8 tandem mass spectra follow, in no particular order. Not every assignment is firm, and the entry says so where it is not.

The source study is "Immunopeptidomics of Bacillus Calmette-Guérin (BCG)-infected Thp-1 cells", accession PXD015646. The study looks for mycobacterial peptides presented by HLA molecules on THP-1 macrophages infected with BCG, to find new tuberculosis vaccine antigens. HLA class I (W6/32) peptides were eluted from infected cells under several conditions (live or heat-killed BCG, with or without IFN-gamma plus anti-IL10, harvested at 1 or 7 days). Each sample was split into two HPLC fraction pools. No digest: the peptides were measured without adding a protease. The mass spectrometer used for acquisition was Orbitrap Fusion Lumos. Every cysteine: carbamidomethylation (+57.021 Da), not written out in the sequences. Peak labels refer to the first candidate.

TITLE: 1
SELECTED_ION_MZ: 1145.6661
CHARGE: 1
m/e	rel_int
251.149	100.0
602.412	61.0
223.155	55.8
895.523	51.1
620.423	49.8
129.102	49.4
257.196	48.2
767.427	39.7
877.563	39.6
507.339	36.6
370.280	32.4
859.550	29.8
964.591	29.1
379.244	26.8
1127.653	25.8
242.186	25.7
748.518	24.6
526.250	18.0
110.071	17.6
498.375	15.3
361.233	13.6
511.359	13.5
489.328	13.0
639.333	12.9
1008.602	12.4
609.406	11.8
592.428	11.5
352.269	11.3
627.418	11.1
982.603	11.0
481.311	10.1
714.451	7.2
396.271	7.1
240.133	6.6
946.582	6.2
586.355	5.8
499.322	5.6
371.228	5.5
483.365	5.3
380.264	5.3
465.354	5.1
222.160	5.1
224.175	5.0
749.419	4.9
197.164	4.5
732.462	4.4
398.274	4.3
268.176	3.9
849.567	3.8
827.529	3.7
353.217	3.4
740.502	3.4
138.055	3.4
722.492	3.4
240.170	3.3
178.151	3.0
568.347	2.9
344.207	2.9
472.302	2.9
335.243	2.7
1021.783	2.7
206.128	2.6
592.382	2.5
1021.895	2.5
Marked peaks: 526.250 -> y4, 639.333 -> y5 +L, 767.427 -> y6 +K, 895.523 -> y7 +K, 1008.602 -> y8 +L, 251.149 -> b2 +HL, 379.244 -> b3 +K, 507.339 -> b4 +K, 620.423 -> b5 +L, 748.518 -> b6 +K, 877.563 -> b7 +E, 964.591 -> b8 +S, 749.419 -> y6-H2O, 489.328 -> b4-H2O, 602.412 -> b5-H2O, 859.550 -> b7-H2O, 946.582 -> b8-H2O, 223.155 -> a2, 592.428 -> a5, 849.567 -> a7, 1127.653 -> prec-H2O, 242.186 -> LK internal, 257.196 -> KK internal, 353.217 -> LKE-H2O internal, 370.280 -> LKK internal, 371.228 -> LKE internal, 483.365 -> LKKL internal, 498.375 -> KKLK internal, 499.322 -> KLKE internal, 110.071 -> immonium H
Call: HLKKLKESY, 0.99

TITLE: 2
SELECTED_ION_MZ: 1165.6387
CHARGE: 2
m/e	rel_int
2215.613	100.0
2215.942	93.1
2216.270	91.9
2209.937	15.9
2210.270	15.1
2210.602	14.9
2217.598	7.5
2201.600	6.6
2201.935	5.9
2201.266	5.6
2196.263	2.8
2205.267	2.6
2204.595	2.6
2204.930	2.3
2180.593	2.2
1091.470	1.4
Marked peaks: 2216.270 -> y20
Call: NRRFVNVVPTFGKKKGPNANS, 0.60; AAAAAAAAATAKRPPRRPETEGVP, 0.10; something else, 0.30
More than one peptide fits the precursor and some of the fragments.

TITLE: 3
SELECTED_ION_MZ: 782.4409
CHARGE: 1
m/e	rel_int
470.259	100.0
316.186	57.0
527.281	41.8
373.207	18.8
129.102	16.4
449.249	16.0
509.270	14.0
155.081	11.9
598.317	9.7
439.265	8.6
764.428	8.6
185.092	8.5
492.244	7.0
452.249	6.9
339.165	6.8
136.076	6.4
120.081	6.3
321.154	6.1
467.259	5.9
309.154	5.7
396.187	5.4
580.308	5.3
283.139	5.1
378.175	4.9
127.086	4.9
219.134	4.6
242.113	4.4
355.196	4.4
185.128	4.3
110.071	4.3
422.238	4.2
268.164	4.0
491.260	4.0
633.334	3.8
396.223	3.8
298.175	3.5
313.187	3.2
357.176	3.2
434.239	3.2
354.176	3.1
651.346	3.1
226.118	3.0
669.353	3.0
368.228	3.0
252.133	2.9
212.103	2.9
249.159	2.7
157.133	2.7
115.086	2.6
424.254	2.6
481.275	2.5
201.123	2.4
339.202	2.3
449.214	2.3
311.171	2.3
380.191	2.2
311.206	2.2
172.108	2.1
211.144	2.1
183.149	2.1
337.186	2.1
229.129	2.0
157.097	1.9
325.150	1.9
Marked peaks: 219.134 -> y2 +SL, 316.186 -> y3 +P, 373.207 -> y4 +G, 470.259 -> y5 +P, 527.281 -> y6 +G, 598.317 -> y7 +A, 669.353 -> y8 +A, 185.128 -> b2 +LA, 313.187 -> b4 +AG, 467.259 -> b6 +PG, 651.346 -> b8 +PS, 201.123 -> y2-H2O, 298.175 -> y3-H2O, 355.196 -> y4-H2O, 452.249 -> y5-H2O, 509.270 -> y6-H2O, 580.308 -> y7-H2O, 449.249 -> b6-H2O, 633.334 -> b8-H2O, 157.133 -> a2, 439.265 -> a6, 764.428 -> prec-H2O, 127.086 -> GP-CO internal, 155.081 -> GP internal, 157.097 -> PS-CO internal, 185.092 -> PS internal, 212.103 -> GPG internal, 226.118 -> AGP internal, 242.113 -> GPS internal, 252.133 -> PGP internal, 283.139 -> AGPG internal, 309.154 -> GPGP internal, 339.165 -> PGPS internal
Call: LAAGPGPSL, 0.99

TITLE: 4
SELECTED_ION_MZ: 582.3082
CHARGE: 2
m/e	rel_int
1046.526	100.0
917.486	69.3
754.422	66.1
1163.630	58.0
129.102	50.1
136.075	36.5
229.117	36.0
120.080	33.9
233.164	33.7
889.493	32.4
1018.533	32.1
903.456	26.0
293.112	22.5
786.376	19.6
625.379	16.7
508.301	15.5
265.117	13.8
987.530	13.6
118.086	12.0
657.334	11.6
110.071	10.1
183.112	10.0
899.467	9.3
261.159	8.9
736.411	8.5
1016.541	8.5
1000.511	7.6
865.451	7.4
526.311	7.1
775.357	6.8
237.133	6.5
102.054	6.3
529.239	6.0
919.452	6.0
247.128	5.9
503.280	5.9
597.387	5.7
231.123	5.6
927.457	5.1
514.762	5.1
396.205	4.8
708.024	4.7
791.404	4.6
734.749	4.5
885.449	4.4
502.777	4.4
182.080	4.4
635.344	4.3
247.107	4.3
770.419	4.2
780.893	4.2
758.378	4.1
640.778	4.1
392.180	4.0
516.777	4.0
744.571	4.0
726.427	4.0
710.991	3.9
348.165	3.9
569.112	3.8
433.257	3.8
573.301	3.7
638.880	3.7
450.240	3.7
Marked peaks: 118.086 -> y1 +V, 247.128 -> y2 +E, 775.357 -> y6, 903.456 -> y7 +K, 1016.541 -> y8 +L, 261.159 -> b2 +FL, 526.311 -> b4 +KH, 625.379 -> b5 +V, 754.422 -> b6 +E, 917.486 -> b7 +Y, 1046.526 -> b8 +E, 229.117 -> y2-H2O, 392.180 -> y3-H2O, 885.449 -> y7-H2O, 508.301 -> b4-H2O, 736.411 -> b6-H2O, 899.467 -> b7-H2O, 450.240 -> b7-H2O²⁺, 514.762 -> b8-H2O²⁺, 233.164 -> a2, 597.387 -> a5, 726.427 -> a6, 889.493 -> a7, 1018.533 -> a8, 573.301 -> prec-H2O²⁺, 237.133 -> HV internal, 265.117 -> EY-CO internal, 293.112 -> EY internal, 529.239 -> HVEY internal, 102.054 -> immonium E, 110.071 -> immonium H, 120.080 -> immonium F, 136.075 -> immonium Y
Call: FLKHVEYEV, 0.99

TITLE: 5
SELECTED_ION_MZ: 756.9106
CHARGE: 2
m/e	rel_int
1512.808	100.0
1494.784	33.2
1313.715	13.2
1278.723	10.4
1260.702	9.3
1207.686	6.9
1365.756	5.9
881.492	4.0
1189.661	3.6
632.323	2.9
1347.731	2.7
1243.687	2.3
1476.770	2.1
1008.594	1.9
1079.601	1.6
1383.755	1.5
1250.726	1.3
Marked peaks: 632.323 -> y6, 1313.715 -> y12, 881.492 -> b8, 1079.601 -> b10 +PT, 1207.686 -> b11 +K, 1278.723 -> b12 +A, 1365.756 -> b13 +S, 1260.702 -> b12-H2O, 1250.726 -> a12, 1512.808 -> prec
Call: QAPKRTQAPTKASE, 0.90

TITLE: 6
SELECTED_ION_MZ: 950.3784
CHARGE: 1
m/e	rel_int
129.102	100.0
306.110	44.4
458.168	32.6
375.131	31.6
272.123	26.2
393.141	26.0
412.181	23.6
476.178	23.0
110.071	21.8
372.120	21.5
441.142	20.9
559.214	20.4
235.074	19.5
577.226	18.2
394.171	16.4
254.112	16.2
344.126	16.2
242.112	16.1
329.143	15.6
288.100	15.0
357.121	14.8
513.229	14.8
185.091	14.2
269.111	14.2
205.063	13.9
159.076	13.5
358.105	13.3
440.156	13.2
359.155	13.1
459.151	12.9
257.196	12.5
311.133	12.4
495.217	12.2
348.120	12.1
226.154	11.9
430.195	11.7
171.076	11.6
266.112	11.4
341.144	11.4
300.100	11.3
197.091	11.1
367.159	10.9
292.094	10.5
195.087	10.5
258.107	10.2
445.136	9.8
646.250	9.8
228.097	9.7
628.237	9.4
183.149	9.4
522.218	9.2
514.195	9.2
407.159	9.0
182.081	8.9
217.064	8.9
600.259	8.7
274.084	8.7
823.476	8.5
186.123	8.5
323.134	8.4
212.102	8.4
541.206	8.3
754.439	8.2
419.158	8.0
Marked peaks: 182.081 -> y1 +Y, 269.111 -> y2 +S, 159.076 -> b2 +TG, 306.110 -> b3 +M(+15.99), 393.141 -> b4 +S, 242.112 -> b3-CH4SO, 329.143 -> b4-CH4SO, 375.131 -> b4-H2O, 476.178 -> b5-H2O, 577.226 -> b6-H2O
Call: TGM(+15.99)STTSSY, 0.99

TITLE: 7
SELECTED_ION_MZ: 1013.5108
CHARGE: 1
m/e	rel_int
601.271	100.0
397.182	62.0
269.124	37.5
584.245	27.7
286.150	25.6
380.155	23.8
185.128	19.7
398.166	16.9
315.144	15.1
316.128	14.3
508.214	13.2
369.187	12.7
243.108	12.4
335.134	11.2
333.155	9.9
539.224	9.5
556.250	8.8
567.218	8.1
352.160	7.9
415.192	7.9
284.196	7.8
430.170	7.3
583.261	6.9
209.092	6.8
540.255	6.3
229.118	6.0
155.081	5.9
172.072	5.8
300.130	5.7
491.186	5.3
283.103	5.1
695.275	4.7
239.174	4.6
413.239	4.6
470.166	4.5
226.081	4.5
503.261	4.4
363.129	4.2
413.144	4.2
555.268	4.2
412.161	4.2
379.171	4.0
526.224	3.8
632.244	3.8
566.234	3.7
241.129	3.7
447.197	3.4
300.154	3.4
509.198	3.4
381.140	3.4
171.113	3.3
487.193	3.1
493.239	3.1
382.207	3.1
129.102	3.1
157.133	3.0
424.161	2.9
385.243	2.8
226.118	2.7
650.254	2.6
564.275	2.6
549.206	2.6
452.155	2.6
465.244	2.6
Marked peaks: 333.155 -> y2 +QW, 447.197 -> y3 +N, 601.271 -> y5 +PG, 185.128 -> b2 +IA, 284.196 -> b3 +V, 413.239 -> b4 +E, 315.144 -> y2-H2O, 487.193 -> y4-NH3, 584.245 -> y5-NH3, 157.133 -> a2, 385.243 -> a4, 269.124 -> PGN internal, 300.130 -> GNQ internal, 300.154 -> AVE internal, 397.182 -> PGNQ internal, 398.166 -> EPGN internal
Call: IAVEPGNQW, 0.90

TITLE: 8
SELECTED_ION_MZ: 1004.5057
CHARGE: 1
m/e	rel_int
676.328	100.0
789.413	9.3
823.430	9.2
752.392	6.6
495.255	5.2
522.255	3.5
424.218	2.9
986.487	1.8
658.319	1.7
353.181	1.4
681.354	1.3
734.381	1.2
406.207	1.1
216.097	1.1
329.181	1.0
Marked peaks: 522.255 -> y5, 676.328 -> y7 +PG, 789.413 -> y8 +I, 216.097 -> b2 +SQ, 329.181 -> b3 +I, 681.354 -> b7, 752.392 -> b8 +A, 823.430 -> b9 +A, 658.319 -> y7-H2O, 734.381 -> b8-H2O, 986.487 -> prec-H2O, 353.181 -> PGPT internal, 424.218 -> PGPTA internal, 495.255 -> PGPTAA internal
Call: SQIPGPTAAY, 0.99